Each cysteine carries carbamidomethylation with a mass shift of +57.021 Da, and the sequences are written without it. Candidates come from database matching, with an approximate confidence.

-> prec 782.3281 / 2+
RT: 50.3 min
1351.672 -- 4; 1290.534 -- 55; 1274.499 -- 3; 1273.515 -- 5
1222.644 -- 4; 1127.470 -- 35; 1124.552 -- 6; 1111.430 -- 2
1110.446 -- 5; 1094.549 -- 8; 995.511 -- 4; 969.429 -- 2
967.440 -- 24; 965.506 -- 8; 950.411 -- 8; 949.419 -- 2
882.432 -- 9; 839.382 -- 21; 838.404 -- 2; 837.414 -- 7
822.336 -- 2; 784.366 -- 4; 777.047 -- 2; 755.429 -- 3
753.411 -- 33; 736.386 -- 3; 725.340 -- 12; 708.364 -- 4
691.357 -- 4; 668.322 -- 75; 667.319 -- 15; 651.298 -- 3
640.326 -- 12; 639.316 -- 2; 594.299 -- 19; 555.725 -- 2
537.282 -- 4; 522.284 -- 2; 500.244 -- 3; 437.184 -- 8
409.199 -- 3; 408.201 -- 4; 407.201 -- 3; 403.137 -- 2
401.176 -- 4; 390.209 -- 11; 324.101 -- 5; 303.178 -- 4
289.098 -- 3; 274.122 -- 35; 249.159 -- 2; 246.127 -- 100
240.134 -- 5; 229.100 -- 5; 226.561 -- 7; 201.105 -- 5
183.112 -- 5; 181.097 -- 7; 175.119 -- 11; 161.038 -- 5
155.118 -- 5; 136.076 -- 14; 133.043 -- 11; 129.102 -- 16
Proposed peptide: CIYCQNMGFSQR
Match confidence: almost certain, 99%
Mods: only the fixed ones
Monoisotopic mass: 1562.6428 Da
Precursor mass error: -0.8 ppm
Matched intensity: 56%
Bond coverage: 10 of 11
Protein: Pyruvate formate lyase activating protein-like uncharacterized Fe-S protein (Ferpe_1937, H9UEP3)
Residues: 68-79
Neutral mass: 1562.642 Da
Order not fixed by the main ion series: C1-I2
Assignments:
y1 +R 175.119
y2 +Q 303.178
y3 +S 390.209
y4 +F 537.282
y5 +G 594.299
y6 +M 725.340
y7 +N 839.382
y8 +Q 967.440
y9 +C 1127.470
y10 +Y 1290.534
b2 +CI 274.122
b3 +Y 437.184
y8-NH3 950.411
y9-NH3 1110.446
y9-NH3(2+) 555.725
y10-NH3 1273.515
a1 133.043
a2 246.127
int(CQ) 289.098
int(YC) 324.101
int(CQN) 403.137
immonium Y 136.076

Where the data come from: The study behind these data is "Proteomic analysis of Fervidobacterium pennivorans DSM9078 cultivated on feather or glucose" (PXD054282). Sample organism: Fervidobacterium pennivorans DSM 9078. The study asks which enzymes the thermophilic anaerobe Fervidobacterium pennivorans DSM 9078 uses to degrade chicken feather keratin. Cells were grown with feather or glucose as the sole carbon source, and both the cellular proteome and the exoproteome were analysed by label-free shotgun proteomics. The sample: strain: DSM 9078; genome: CP003260. Protease for the digest: trypsin. The instrument in this experiment was Orbitrap Exploris 480.